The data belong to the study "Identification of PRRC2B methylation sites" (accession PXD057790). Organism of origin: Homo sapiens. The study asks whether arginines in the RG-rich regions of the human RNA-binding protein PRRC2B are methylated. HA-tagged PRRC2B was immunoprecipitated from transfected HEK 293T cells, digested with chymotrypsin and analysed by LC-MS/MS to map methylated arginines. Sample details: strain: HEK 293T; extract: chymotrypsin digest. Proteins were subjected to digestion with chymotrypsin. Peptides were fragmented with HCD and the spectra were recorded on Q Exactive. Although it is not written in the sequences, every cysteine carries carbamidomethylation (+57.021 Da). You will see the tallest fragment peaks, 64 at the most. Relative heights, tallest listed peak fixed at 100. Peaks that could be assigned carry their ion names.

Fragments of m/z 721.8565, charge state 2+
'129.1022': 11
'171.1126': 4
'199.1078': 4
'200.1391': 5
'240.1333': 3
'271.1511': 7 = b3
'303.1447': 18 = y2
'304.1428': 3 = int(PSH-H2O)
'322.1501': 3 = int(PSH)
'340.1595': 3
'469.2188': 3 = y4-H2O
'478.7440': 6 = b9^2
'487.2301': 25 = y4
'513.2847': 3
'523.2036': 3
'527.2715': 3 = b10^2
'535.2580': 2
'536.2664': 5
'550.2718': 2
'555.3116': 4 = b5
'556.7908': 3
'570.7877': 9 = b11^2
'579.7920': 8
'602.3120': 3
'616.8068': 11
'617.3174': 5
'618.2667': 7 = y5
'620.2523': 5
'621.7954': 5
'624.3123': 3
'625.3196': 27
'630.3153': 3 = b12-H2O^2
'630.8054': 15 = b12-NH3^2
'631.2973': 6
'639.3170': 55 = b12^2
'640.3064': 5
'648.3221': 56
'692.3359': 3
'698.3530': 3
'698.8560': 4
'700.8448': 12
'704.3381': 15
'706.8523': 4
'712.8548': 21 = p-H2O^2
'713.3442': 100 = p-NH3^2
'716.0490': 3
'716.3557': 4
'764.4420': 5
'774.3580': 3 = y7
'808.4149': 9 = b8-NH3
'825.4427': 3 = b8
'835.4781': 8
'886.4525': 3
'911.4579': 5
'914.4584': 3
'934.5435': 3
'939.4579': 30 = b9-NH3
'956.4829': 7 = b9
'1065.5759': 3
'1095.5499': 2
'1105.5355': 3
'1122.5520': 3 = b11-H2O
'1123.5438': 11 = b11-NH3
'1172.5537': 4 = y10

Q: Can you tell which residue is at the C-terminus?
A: Phenylalanine, F.

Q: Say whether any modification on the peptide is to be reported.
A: No modifications to list.

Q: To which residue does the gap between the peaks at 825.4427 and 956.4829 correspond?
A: A gap of 131.0402 fits methionine (M), residue mass 131.0405.

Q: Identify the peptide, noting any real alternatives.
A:
1. GGRQRNGVMPSHF 99%
Further peaks fit a co-eluting peptide: NIMREKNPDMVAGEKRKF [z=3] - y6 764.4420, y7 835.4781, b7 886.4525, y8 934.5435